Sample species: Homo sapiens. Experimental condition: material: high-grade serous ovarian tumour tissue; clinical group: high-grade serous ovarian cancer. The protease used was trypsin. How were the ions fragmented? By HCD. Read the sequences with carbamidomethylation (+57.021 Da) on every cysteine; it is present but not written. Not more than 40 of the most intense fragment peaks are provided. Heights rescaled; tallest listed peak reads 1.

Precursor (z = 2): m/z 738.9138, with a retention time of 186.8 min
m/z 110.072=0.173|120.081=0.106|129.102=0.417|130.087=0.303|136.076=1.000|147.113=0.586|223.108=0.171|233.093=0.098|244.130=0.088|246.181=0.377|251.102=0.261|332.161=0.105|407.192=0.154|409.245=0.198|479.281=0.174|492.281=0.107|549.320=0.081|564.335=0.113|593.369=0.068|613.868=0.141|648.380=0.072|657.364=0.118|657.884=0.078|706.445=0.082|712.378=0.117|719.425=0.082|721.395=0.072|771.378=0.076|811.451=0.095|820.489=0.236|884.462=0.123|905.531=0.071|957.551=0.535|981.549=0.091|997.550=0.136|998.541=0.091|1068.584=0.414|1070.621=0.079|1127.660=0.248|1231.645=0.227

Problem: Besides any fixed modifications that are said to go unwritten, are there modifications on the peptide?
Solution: No reportable modification.

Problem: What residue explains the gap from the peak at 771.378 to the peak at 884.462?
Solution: A difference of 113.084 is observed; it matches leucine or isoleucine (L/I), residue mass 113.084.

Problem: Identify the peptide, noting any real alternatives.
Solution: YSVGIHNLLAYVK (confidence 0.99)

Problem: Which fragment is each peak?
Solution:
136.08	immonium Y
147.11	y1
957.55	y8
129.10	y1-H2O
1068.58	b10
246.18	y2
130.09	y1-NH3
251.10	b2
1127.66	y10
820.49	y7
1231.65	b11
409.25	y3
479.28	y8 2+
110.07	immonium H
223.11	a2
407.19	b4
613.87	y11 2+
997.55	b9
884.46	b8
564.34	y10 2+
332.16	b3-H2O
233.09	b2-H2O
244.13	SVG internal
706.45	y6
771.38	b7
648.38	y12-H2O 2+
593.37	y5

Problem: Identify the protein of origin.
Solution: Antiviral innate immune response effector IFIT1 (IFIT1, P09914), residues 50 to 62.

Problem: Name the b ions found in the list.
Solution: b2, b4, b7, b8, b9, b10 and b11.